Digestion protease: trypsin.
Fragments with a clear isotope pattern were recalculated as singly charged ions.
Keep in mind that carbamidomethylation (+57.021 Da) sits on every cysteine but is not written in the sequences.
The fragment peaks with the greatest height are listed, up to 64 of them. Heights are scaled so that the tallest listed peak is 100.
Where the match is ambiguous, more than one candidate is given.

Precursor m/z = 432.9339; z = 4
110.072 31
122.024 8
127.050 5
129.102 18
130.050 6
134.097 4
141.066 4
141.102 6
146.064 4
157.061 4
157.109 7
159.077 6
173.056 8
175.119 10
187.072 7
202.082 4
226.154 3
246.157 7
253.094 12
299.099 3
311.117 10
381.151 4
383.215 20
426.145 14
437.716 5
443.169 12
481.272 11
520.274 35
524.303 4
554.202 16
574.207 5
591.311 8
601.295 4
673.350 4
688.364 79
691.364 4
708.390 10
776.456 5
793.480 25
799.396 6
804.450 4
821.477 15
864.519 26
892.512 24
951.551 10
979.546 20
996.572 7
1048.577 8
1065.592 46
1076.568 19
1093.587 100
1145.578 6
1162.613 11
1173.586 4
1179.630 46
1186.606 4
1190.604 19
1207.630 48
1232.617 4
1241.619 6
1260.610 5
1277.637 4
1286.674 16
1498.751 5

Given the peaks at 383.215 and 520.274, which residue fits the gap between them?
It works out to 137.059, which fits histidine (H) (residue mass 137.059).

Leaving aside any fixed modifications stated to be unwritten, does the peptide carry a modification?
Yes, the peptide is modified: acetylation on the N-terminus.

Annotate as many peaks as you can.
imm. H (110.072), a1 (146.064), y1-H2O (157.109), y1 (175.119), y2 (246.157), b2 (311.117), int HDQ (381.151), y3 (383.215), b3 (426.145), y8^2+ (437.716), y4 (520.274), b4 (554.202), y5 (591.311), y6 (688.364), y7-H2O (799.396)

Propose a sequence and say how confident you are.
(ac)-MHDQEGDGEPAHHAR, probability 0.99

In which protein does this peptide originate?
SFRICE_001333 (SFRICE_001333, A0A2H1VG93, Spodoptera frugiperda), residues 1 to 15 (not unique: other genes encoding it, 1).

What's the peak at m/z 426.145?
Ion b3 is the peak at m/z 426.145: the first 3 residues (MHD), charge 1+.